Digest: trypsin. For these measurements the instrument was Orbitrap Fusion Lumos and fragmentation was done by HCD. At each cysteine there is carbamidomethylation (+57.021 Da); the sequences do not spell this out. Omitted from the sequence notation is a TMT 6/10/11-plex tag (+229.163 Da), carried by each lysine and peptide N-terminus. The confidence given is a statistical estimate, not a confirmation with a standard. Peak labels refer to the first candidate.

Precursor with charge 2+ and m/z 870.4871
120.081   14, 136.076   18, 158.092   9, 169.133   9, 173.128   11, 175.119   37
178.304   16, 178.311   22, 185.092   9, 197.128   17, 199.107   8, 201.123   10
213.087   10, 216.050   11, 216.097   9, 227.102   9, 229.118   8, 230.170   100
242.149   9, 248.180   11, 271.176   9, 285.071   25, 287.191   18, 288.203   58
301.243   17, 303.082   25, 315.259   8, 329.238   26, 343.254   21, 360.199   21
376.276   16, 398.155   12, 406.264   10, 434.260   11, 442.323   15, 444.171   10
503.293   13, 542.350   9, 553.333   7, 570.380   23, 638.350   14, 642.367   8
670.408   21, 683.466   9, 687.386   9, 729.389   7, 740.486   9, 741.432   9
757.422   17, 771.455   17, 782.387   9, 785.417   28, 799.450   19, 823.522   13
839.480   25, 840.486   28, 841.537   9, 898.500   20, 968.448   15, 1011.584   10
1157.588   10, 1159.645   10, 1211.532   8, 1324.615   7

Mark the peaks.
y1 +R (175.12); y2 +I (288.20); y4 +SQ (503.29); y6 +PE (729.39); y10 (1159.65); b1 +G (287.19); b2 +F (434.26); b4 +FG (638.35); b5 +F (785.42); b6 +L (898.50); b7 +L (1011.58); y1-NH3 (158.09); y2-NH3 (271.18); a2 (406.26); a3 (553.33); a5 (757.42); imm(F) (120.08); intact tag (230.17)

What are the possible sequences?
GFFGFLLPESQIR
Confidence: very high, 99%
Next best: none